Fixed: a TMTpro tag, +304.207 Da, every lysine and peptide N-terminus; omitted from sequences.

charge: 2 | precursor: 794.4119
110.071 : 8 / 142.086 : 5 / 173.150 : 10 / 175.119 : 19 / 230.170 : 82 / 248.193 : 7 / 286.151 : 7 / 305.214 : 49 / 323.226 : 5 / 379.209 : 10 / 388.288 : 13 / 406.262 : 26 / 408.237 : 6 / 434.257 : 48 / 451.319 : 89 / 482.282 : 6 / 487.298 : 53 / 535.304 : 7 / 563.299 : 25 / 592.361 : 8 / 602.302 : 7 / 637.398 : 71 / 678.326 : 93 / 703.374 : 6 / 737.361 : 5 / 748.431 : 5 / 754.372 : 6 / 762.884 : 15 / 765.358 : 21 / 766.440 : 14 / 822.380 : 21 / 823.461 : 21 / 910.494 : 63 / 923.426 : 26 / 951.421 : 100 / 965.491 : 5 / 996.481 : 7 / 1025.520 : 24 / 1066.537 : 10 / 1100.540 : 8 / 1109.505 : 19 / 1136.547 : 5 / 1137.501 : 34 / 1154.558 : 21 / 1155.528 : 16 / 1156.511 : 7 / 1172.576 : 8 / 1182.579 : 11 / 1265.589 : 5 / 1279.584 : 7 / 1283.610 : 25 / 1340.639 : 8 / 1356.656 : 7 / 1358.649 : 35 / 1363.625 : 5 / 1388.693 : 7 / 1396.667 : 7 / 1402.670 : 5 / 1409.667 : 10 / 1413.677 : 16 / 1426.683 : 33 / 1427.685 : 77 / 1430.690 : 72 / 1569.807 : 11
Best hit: EEDSGEWK
Assignment confidence: 99%
Runners-up: none close
Mods: only the fixed ones
Elemental formula: C57[13C]14H108N12[15N]4O24
Monoisotopic mass: 1586.8073 Da
Mass error: +1.2 ppm
Intensity explained: 54%
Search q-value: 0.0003
Protein match: Myomesin 2 (Myom2, Q14BI5)
Species: Mus musculus
Precursor neutral mass: 1586.809 Da
Order not shown by the fragments: none
Peaks accounted for:
y1 451.319
y2 637.398
y3 766.440
y4 823.461
y5 910.494
y6 1025.520
y7 1154.558
b1 434.257
b2 563.299
b3 678.326
b4 765.358
b5 822.380
b6 951.421
b7 1137.501
y3-H2O 748.431
y7-H2O 1136.547
a1 406.262
a2 535.304
a4 737.361
a6 923.426
a7 1109.505
cleaved tag 305.214

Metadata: The material is from Mus musculus. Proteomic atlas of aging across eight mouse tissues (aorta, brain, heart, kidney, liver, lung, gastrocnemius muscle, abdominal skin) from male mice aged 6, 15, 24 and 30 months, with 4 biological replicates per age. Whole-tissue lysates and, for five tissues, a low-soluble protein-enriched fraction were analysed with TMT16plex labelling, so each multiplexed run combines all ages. The digesting enzyme was trypsin. The mass spectrometer used for acquisition was Orbitrap Fusion Lumos.